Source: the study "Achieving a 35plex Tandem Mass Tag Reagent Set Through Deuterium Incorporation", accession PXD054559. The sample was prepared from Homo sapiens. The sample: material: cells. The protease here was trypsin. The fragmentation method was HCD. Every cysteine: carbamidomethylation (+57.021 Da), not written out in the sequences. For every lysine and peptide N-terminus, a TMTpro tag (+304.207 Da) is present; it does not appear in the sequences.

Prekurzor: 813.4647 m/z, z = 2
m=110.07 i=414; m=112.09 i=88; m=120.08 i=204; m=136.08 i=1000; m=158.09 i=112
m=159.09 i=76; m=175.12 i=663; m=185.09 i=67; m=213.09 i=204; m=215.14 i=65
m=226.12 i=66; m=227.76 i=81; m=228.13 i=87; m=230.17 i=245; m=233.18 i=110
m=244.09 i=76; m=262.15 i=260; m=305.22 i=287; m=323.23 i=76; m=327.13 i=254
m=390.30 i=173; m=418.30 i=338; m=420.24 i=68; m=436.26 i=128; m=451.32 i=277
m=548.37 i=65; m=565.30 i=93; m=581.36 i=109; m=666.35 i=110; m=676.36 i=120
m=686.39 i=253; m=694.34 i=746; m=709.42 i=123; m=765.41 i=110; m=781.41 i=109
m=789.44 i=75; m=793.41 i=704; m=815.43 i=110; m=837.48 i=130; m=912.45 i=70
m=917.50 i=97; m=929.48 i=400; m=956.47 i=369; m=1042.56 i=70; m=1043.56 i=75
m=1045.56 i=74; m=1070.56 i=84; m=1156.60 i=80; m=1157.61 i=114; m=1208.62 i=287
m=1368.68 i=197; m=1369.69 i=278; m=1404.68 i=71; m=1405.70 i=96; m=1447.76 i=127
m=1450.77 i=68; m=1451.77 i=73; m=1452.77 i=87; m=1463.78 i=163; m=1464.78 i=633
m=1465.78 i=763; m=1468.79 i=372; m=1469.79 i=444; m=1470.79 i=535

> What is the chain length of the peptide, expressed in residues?
It has 11 residues.

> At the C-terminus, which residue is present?
Arginine [R].

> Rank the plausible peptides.
#1 IYQQLSATLER (high)

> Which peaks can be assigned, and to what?
y1 at 175.12, y6 at 676.36, y7 at 789.44, y8 at 917.50, y9 at 1045.56, y10 at 1208.62, b1 at 418.30, b2 at 581.36, b3 at 709.42, b4 at 837.48, y1-NH3 at 158.09, a1 at 390.30, imm R-NH3 at 112.09, imm Y at 136.08, intact tag at 305.22
Probably co-isolated: MEEVYLPDNINEGQVQVR [z=3] - b2 at 565.30, y6 at 686.39, b3 at 694.34, b4 at 793.41, y7 at 815.43, y8 at 929.48, b5 at 956.47, y9 at 1042.56, y10 at 1156.60, y12 at 1368.68